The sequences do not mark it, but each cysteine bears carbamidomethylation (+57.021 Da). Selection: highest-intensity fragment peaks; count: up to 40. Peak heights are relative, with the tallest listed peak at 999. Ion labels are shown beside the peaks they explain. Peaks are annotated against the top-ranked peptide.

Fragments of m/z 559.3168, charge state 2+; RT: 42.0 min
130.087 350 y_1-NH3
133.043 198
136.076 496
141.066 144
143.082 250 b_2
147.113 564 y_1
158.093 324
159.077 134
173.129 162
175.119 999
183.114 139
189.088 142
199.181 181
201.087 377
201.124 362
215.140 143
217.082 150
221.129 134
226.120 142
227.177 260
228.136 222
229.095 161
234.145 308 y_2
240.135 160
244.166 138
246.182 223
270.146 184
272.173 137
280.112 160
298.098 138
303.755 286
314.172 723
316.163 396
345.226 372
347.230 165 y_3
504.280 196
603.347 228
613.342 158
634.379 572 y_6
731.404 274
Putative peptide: AANNISSLLSK
Estimated probability: 99%
Mods: none
Formula: C47H84N14O17
Error: +4.6 ppm
Matched intensity: 20%
Bond coverage: 5 of 10
Measured neutral mass: 1116.619 Da

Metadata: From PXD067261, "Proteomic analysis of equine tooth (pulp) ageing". Organism of origin: Equus caballus. Recorded for this sample: material: dental pulp of cheek tooth; extract: guanidine hydrochloride extract. Digestion protease: trypsin. Note that the instrument was Q Exactive HF.